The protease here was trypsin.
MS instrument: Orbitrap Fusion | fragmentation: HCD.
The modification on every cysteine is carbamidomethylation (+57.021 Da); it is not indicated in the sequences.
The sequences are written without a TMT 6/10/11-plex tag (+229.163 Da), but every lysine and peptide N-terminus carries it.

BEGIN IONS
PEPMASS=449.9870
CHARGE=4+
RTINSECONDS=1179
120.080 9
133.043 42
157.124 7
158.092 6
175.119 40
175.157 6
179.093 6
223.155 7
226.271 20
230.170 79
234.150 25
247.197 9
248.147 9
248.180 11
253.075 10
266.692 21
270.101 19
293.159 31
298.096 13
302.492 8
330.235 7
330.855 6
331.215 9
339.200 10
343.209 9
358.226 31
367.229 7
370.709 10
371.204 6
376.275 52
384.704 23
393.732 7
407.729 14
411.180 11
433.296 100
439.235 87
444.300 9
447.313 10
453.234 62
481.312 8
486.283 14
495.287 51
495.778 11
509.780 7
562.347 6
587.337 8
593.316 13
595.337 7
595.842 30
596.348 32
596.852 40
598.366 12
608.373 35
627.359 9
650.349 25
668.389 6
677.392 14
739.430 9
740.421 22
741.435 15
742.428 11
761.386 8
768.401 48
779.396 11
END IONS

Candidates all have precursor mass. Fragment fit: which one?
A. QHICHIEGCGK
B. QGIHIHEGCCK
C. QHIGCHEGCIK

Candidate A: QHICHIEGCGK. Matching the b and y ions to the spectrum gives 13 for A, 2 for B and 5 for C.

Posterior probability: 0.99
Fragment assignments: y(2) 433.296, tag ion 230.170, b(5)++ 453.234, y(1) 376.275, b(2) 495.287, b(4) 768.401, immonium C(cam) 133.043, b(3) 608.373, b(1) 358.226, y(4) 650.349, b(4)++ 384.704, int(HIC) 411.180, y(5) 779.396, b(2)++ 248.147, b(5)+++ 302.492, y(5)-H2O 761.386, b(6)++ 509.780, a(1) 330.235